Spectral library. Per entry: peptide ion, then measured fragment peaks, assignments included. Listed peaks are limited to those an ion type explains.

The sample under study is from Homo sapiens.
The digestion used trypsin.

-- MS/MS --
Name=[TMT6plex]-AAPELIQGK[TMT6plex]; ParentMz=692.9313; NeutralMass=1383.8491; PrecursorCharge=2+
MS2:
230.170; 1.00 = tag ion,
273.213; 0.21 = a1,
301.208; 0.52 = b1,
340.188; 0.08 = internal PEL,
344.250; 0.12 = a2,
372.245; 0.41 = b2,
376.275; 0.09 = y1,
433.296; 0.27 = y2,
561.355; 0.13 = y3,
570.349; 0.06 = a4,
598.341; 0.12 = b4,
674.441; 0.23 = y4,
711.429; 0.19 = b5,
1013.623; 0.26 = y7
Estimated probability: 0.99

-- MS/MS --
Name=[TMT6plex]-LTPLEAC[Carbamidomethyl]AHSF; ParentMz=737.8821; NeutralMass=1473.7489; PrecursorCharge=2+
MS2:
102.056; 0.02 = Imm-E,
110.072; 1.00 = Imm-H,
133.043; 0.09 = Imm-C(cam),
181.108; 0.06 = internal AH-CO,
209.103; 0.07 = internal AH,
211.145; 0.03 = internal PL,
225.098; 0.11 = internal HS,
230.170; 0.28 = tag ion,
296.133; 0.02 = internal AHS,
315.259; 0.06 = a1,
340.184; 0.06 = internal PLE,
343.254; 0.17 = b1,
372.166; 0.10 = y3-H2O,
390.176; 0.07 = y3,
411.223; 0.03 = internal PLEA,
416.308; 0.03 = a2,
444.301; 0.25 = b2,
654.441; 0.15 = b4,
783.480; 0.25 = b5,
854.520; 0.18 = b6,
1014.553; 0.21 = b7,
1085.582; 0.11 = b8
Estimated probability: 0.99

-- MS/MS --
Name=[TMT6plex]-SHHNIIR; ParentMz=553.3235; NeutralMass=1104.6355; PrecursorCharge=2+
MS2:
110.072; 0.64 = Imm-H,
112.087; 0.07 = Imm-R-NH3,
158.093; 0.19 = y1-NH3,
175.119; 1.00 = y1,
200.139; 0.12 = internal NI-CO,
228.134; 0.07 = internal NI,
230.170; 0.96 = tag ion,
252.111; 0.22 = internal HN,
271.176; 0.07 = y2-NH3,
275.123; 0.11 = internal HH,
288.204; 0.06 = y2,
289.208; 0.18 = a1,
317.202; 0.30 = b1,
353.185; 0.62 = b4++,
365.192; 0.13 = internal HNI,
389.169; 0.05 = internal HHN,
395.228; 0.04 = y6++,
401.285; 0.06 = y3,
426.267; 0.14 = a2,
454.260; 0.67 = b2,
478.276; 0.11 = internal HNII,
498.307; 0.04 = y4-NH3,
515.331; 0.18 = y4,
544.818; 0.03 = prec-NH3++,
563.323; 0.13 = a3,
591.317; 0.19 = b3,
635.363; 0.06 = y5-NH3,
652.393; 0.23 = y5,
705.363; 0.33 = b4,
789.443; 0.16 = y6,
818.452; 0.07 = b5
Estimated probability: 0.99

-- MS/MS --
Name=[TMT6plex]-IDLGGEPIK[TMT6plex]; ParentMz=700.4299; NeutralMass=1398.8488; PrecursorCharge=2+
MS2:
230.170; 0.36 = tag ion,
315.259; 0.18 = a1,
343.254; 0.25 = b1,
376.274; 0.03 = y1,
458.282; 0.08 = b2,
571.365; 1.00 = b3,
586.411; 0.07 = y3,
814.450; 0.02 = b6
Estimated probability: 0.90

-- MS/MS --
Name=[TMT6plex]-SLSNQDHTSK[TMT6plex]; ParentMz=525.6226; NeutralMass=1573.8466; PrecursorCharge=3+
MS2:
101.071; 0.06 = Imm-Q,
110.072; 1.00 = Imm-H,
184.071; 0.01 = internal SN-H2O,
202.082; 0.04 = internal SN,
225.098; 0.04 = internal DH-CO,
230.170; 0.27 = tag ion,
239.114; 0.04 = internal HT,
253.093; 0.06 = internal DH,
289.208; 0.03 = a1,
317.201; 0.13 = b1,
342.204; 0.05 = y4-H2O++,
351.212; 0.02 = y4++,
376.276; 0.14 = y1,
402.290; 0.05 = a2,
412.273; 0.01 = b2-H2O,
430.286; 0.20 = b2,
445.296; 0.01 = y2-H2O,
463.308; 0.41 = y2,
489.323; 0.01 = a3,
499.307; 0.06 = b3-H2O,
517.317; 0.14 = b3,
546.346; 0.04 = y3-H2O,
564.355; 0.42 = y3,
603.366; 0.04 = a4,
613.350; 0.03 = b4-H2O,
631.361; 0.14 = b4,
683.405; 0.02 = y4-H2O,
701.418; 0.08 = y4,
731.427; 0.04 = a5,
759.422; 0.06 = b5,
798.429; 0.01 = y5-H2O,
816.435; 0.03 = y5,
856.441; 0.01 = b6-H2O,
857.412; 0.05 = b6-NH3,
874.447; 0.35 = b6
Estimated probability: 0.99